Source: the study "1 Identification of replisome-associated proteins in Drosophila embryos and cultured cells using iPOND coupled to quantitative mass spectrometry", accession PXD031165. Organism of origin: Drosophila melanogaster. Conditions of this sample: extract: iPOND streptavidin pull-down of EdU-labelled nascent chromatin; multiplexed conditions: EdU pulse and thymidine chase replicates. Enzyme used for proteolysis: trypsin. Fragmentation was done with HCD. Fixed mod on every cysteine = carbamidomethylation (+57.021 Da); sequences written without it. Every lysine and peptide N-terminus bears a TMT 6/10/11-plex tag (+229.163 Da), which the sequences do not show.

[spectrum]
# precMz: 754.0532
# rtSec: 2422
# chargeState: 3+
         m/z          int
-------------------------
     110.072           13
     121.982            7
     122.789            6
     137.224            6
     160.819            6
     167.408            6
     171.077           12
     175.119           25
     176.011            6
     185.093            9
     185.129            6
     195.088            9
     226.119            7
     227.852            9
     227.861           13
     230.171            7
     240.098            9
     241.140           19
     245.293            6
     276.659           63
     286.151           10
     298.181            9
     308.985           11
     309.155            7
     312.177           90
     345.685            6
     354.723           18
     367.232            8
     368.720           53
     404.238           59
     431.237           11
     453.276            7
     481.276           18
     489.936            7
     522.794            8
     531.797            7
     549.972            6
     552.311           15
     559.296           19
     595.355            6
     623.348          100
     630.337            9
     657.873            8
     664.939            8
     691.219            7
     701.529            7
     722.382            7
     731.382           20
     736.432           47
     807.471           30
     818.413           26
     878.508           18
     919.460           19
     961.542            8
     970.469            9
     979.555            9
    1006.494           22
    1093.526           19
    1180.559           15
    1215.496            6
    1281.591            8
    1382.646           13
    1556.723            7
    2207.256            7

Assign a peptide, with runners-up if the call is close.
HNAAIAATTSSSTSTAQQQR (prob. 0.99)

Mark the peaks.
110.07 Imm-H, 175.12 y1, 185.13 internal-AI, 230.17 tag ion, 241.14 b2²⁺, 276.66 b3²⁺, 286.15 y2-NH3, 312.18 b4²⁺, 367.23 b1, 368.72 b5²⁺, 404.24 b6²⁺, 431.24 y3, 453.28 a2, 481.28 b2, 531.80 b9-H2O²⁺, 552.31 b3, 559.30 y4, 595.36 a4, 623.35 b4, 630.34 y5, 731.38 y6, 736.43 b5, 807.47 b6, 818.41 y7, 878.51 b7, 919.46 y8, 961.54 b8-H2O, 979.56 b8, 1006.49 y9, 1093.53 y10, 1180.56 y11, 1382.65 y13

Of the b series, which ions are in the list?
b1, b2, b3, b4, b5, b6, b7 and b8.

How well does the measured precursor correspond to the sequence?
By calculation the m/z is 754.0542, which means an error of -1.3 ppm.

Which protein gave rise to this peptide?
Uncharacterized protein, isoform H (Dmel\CG7518, Q9VG05), residues 614 to 633.

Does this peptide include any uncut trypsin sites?
Count: 0.